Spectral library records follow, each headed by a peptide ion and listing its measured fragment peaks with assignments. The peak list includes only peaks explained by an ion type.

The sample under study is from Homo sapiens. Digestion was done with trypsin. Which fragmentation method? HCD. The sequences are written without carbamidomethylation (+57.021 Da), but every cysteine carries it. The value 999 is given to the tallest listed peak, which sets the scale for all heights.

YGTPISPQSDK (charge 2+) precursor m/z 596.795
477.748 999 <y9-H2O(2+)>,
661.312 532 <y6>,
436.230 306 <y8(2+)>,
871.446 306 <y8>,
574.281 291 <y5>,
774.400 291 <y7>,
506.257 282 <y10-H2O(2+)>,
587.789 142 <prec-H2O(2+)>,
129.102 66 <y1-H2O>,
349.173 57 <y3>,
147.113 56 <y1>,
130.086 39 <y1-NH3>,
136.076 34 <Imm-Y>,
183.150 33 <internal PI-CO>,
226.117 32 <internal PQ>,
211.143 27 <internal PI>,
262.140 27 <y2>,
304.130 25 <b3-H2O>,
331.158 23 <y6(2+)>
Estimated confidence: near certain, 99%

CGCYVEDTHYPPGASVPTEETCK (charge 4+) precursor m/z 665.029
864.374 999 <y7>,
432.691 987 <y7(2+)>,
378.089 298 <b3>,
767.321 230 <y6>,
838.823 180 <b15-H2O(2+)>,
136.075 179 <Imm-Y>,
133.043 131 <a1>,
408.190 118 <y3>,
1285.456 116 <b10>,
846.363 113 <y7-H2O>,
643.232 112 <b10(2+)>,
769.300 111 <b13(2+) isotope>,
410.202 109 <internal PPGAS>,
541.152 95 <b4>,
640.219 92 <b5>,
218.059 90 <b2>,
171.112 89 <internal PT-CO>,
307.143 88 <y2>,
768.793 85 <b13(2+)>,
537.233 79 <y4>,
199.107 77 <internal PT>,
323.170 69 <internal PPGA>,
691.760 69 <b11(2+)>,
423.684 63 <y7-H2O(2+)>,
513.154 59 <a4>,
848.334 56 <b15(2+) isotope>,
804.311 53 <b14(2+)>,
612.223 53 <a5>,
147.113 46 <y1>,
847.829 45 <b15(2+)>,
129.102 44 <y1-H2O>,
110.071 44 <Imm-H>,
457.192 42 <internal PTEE>,
252.134 41 <internal PPG>,
1122.396 39 <b9>,
558.240 34 <internal PTEET>,
310.139 32 <internal PTE-H2O>,
561.703 32 <b9(2+)>,
648.261 31 <y5-H2O>,
226.118 30 <internal PGA>,
328.147 29 <internal PTE>,
519.222 29 <y4-H2O>
Estimated confidence: near certain, 99%